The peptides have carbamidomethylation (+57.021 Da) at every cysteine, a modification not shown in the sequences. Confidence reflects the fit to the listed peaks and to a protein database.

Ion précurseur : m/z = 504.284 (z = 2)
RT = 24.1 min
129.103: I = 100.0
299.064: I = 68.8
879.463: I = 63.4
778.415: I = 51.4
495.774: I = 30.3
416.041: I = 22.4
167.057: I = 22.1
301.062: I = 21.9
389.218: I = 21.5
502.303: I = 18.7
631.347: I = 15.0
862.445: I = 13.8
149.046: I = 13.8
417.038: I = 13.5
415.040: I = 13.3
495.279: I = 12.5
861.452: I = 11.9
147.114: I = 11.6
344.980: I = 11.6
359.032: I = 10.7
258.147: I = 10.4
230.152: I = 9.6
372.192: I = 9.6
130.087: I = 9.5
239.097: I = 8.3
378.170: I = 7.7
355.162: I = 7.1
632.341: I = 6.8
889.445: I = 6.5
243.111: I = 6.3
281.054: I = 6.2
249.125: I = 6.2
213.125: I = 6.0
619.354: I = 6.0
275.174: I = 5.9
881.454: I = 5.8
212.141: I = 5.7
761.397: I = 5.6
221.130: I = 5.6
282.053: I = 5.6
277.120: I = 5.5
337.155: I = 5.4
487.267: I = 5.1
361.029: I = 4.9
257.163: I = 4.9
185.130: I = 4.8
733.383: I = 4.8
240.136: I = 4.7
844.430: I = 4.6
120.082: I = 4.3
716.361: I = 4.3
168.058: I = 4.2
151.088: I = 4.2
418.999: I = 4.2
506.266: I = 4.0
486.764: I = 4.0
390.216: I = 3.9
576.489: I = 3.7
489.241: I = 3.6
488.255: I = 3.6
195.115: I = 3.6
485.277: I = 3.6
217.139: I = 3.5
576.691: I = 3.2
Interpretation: KTFEINQK (confidence 0.99)
PTMs: none; Chemical formula: C45H74N12O14; Intensity explained: 61%; Bonds covered: 7 of 7; Precursor neutral mass: 1006.553 Da; Residues the ladder does not order: none
What each peak is:
129.103: I = 100.0 <y1-H2O>
299.064: I = 68.8 <unassigned>
879.463: I = 63.4 <y7>
778.415: I = 51.4 <y6>
495.774: I = 30.3 <precursor-NH3++>
416.041: I = 22.4 <unassigned>
167.057: I = 22.1 <unassigned>
301.062: I = 21.9 <unassigned>
389.218: I = 21.5 <y3>
502.303: I = 18.7 <y4>
631.347: I = 15.0 <y5>
862.445: I = 13.8 <y7-NH3>
149.046: I = 13.8 <unassigned>
417.038: I = 13.5 <unassigned>
415.040: I = 13.3 <unassigned>
495.279: I = 12.5 <precursor-H2O++>
861.452: I = 11.9 <b7>
147.114: I = 11.6 <y1>
344.980: I = 11.6 <unassigned>
359.032: I = 10.7 <unassigned>
258.147: I = 10.4 <y2-NH3>
230.152: I = 9.6 <b2>
372.192: I = 9.6 <y3-NH3>
130.087: I = 9.5 <y1-NH3>
239.097: I = 8.3 <unassigned>
378.170: I = 7.7 <int TFE>
355.162: I = 7.1 <unassigned>
632.341: I = 6.8 <unassigned>
889.445: I = 6.5 <unassigned>
243.111: I = 6.3 <int NQ>
281.054: I = 6.2 <unassigned>
249.125: I = 6.2 <int TF>
213.125: I = 6.0 <b2-NH3>
619.354: I = 6.0 <b5>
275.174: I = 5.9 <y2>
881.454: I = 5.8 <unassigned>
212.141: I = 5.7 <b2-H2O>
761.397: I = 5.6 <y6-NH3>
221.130: I = 5.6 <int TF-CO>
282.053: I = 5.6 <unassigned>
277.120: I = 5.5 <int FE>
337.155: I = 5.4 <unassigned>
487.267: I = 5.1 <unassigned>
361.029: I = 4.9 <unassigned>
257.163: I = 4.9 <y2-H2O>
185.130: I = 4.8 <unassigned>
733.383: I = 4.8 <unassigned>
240.136: I = 4.7 <unassigned>
844.430: I = 4.6 <b7-NH3>
120.082: I = 4.3 <immonium F>
716.361: I = 4.3 <b6-NH3>
168.058: I = 4.2 <unassigned>
151.088: I = 4.2 <unassigned>
418.999: I = 4.2 <unassigned>
506.266: I = 4.0 <b4>
486.764: I = 4.0 <unassigned>
390.216: I = 3.9 <unassigned>
576.489: I = 3.7 <unassigned>
489.241: I = 3.6 <b4-NH3>
488.255: I = 3.6 <b4-H2O>
195.115: I = 3.6 <unassigned>
485.277: I = 3.6 <y4-NH3>
217.139: I = 3.5 <unassigned>
576.691: I = 3.2 <unassigned>

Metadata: organism=Homo sapiens. The peptides come from proteins digested with trypsin. Fragmented by HCD.